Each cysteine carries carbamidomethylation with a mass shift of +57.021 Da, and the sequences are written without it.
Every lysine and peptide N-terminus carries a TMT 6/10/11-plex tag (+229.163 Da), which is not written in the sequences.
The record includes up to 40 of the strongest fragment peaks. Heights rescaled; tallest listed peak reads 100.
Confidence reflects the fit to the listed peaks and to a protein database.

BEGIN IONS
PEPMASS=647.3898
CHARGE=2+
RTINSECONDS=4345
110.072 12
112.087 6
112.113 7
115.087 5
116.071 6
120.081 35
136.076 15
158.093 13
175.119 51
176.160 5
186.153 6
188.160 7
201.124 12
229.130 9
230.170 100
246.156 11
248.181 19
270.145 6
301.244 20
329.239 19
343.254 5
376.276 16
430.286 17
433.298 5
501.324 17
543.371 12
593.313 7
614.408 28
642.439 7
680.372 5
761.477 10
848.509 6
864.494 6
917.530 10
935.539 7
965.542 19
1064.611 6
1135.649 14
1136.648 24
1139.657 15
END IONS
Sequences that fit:
#1 VTALFSSLAR (very high, 99%)
Modified residues: only the fixed ones
Molecular formula: C56[13C]4H101N14[15N]O16
Error: -0.4 ppm
Bonds covered: 9 of 9
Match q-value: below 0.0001
Measured neutral mass: 1292.765 Da
Stretches of unproven order: none
Fragment matches: 112.09 -> immonium R-17; 120.08 -> immonium F; 158.09 -> y1-17; 175.12 -> y1; 201.12 -> internal SL; 229.13 -> y2-17; 230.17 -> whole tag; 246.16 -> y2; 301.24 -> a1; 329.24 -> b1; 430.29 -> b2; 501.32 -> b3; 614.41 -> b4; 680.37 -> y6; 761.48 -> b5; 848.51 -> b6; 864.49 -> y8; 917.53 -> b7-18; 935.54 -> b7; 965.54 -> y9

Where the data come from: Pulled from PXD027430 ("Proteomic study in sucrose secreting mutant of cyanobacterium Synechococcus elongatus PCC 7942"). The sample comes from Synechococcus elongatus PCC 7942 = FACHB-805. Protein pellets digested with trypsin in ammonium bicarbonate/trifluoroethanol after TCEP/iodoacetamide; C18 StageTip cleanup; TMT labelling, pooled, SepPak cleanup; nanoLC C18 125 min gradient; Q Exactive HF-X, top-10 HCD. The sample: strain: PCC 7942. Cleaved with trypsin.